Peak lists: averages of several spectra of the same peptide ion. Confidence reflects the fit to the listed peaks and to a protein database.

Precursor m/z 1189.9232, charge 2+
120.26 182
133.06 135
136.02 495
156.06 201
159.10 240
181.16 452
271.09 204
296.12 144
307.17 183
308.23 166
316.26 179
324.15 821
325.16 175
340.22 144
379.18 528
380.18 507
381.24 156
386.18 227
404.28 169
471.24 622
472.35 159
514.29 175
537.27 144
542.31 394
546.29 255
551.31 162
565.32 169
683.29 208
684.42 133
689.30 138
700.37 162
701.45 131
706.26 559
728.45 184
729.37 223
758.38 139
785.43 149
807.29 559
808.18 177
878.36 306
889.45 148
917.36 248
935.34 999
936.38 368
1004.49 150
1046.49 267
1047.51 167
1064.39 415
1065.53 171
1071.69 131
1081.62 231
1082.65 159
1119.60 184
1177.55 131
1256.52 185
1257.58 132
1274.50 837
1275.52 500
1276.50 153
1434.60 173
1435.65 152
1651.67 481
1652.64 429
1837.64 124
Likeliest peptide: YC(cam)FAWGC(cam)C(cam)PLEGATC(cam)C(cam)DDH
Confidence in the match: secure
Not ruled out: none in contention
Formula: C98H135N27O33S5
Share of listed intensity explained: 65%
Bonds covered: 17 of 18
Order not shown by the fragments: Y1-C2
Fragment assignments:
| m/z | ion |
|---|---|
| 156.06 | y1 |
| 271.09 | y2 |
| 386.18 | y3 |
| 546.29 | y4 |
| 706.26 | y5 |
| 807.29 | y6 |
| 878.36 | y7 |
| 935.34 | y8 |
| 1064.39 | y9 |
| 1177.55 | y10 |
| 1274.50 | y11 |
| 1434.60 | y12 |
| 1651.67 | y14 |
| 1837.64 | y15 |
| 324.15 | b2 |
| 471.24 | b3 |
| 542.31 | b4 |
| 728.45 | b5 |
| 785.43 | b6 |
| 1256.52 | y11-H2O |
| 307.17 | b2-NH3 |
| 296.12 | a2 |
| 514.29 | a4 |
| 700.37 | a5 |
| 917.36 | a7 or y8-H2O |
| 120.26 | immonium F |
| 159.10 | immonium W |
| 472.35 | b3 isotope |
| 808.18 | y6 isotope |
| 936.38 | y8 isotope |
| 1065.53 | y9 isotope |
| 1257.58 | y11-H2O isotope |
| 1275.52 | y11 isotope |
| 1435.65 | y12 isotope |
| 1652.64 | y14 isotope |

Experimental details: Sample organism: Zea mays. For these spectra the fragmentation method was HCD. Expect fragment mass errors of up to 0.5 m/z.